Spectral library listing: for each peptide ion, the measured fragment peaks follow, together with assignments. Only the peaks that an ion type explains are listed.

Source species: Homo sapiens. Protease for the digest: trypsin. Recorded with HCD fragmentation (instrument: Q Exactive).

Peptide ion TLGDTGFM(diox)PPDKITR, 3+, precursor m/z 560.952
```text
120.082(11) immonium F
175.121(9) y(1)
177.104(3) int(GF-CO)
187.146(100) a(2)
205.099(4) int(GF)
215.141(14) b(2)
244.167(5) a(3)
276.169(5) y(2)
306.146(5) int(TGF)
311.108(4) int(FM(diox))
368.130(5) int(GFM(diox))
389.254(3) y(3)
413.746(24) y(7)++
438.239(4) int(PPDK)
469.180(4) int(TGFM(diox))
495.262(8) y(8)++
517.351(15) y(4)
568.798(3) y(9)++
597.310(7) y(10)++
632.376(5) y(5)
647.829(9) y(11)++
729.431(11) y(6)
733.858(9) y(13)++
734.359(9) y(13)++ isotope
809.466(4) y(7)-NH3
826.484(69) y(7)
989.515(18) y(8)
1136.588(6) y(9)
1193.612(5) y(10)
```
ID confidence: highly likely